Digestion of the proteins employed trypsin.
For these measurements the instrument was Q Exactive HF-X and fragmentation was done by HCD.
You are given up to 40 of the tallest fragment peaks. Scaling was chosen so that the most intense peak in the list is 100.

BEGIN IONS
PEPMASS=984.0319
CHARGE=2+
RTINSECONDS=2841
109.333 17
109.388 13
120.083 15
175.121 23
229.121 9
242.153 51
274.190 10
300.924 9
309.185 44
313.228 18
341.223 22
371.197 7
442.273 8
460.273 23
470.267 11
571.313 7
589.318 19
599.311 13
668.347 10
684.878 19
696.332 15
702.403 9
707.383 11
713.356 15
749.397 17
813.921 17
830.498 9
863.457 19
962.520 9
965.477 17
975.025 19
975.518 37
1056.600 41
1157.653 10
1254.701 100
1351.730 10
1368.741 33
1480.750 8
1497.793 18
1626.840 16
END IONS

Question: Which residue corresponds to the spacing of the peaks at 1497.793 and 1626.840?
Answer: The interval measures 129.047 and matches glutamate (E), residue mass 129.043.

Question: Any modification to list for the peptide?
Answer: No, there is none to report.

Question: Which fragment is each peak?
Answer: 175.121 -> y(1); 274.190 -> y(2); 460.273 -> y(3); 589.318 -> y(4); 702.403 -> y(5); 830.498 -> y(6); 1056.600 -> y(8); 1157.653 -> y(9); 1254.701 -> y(10); 1368.741 -> y(11); 684.878 -> y(11)++; 1497.793 -> y(12); 749.397 -> y(12)++; 1626.840 -> y(13); 813.921 -> y(13)++; 863.457 -> y(14)++; 242.153 -> b(3); 341.223 -> b(4); 470.267 -> b(5); 599.311 -> b(6); 713.356 -> b(7); 1351.730 -> y(11)-NH3; 1480.750 -> y(12)-NH3; 696.332 -> b(7)-NH3; 313.228 -> a(4); 442.273 -> a(5); 571.313 -> a(6); 975.025 -> precursor-H2O++; 975.518 -> precursor-NH3++; 229.121 -> int. VE

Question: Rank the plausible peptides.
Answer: {"AGLVEENPTPEKIEWVR": "99%"}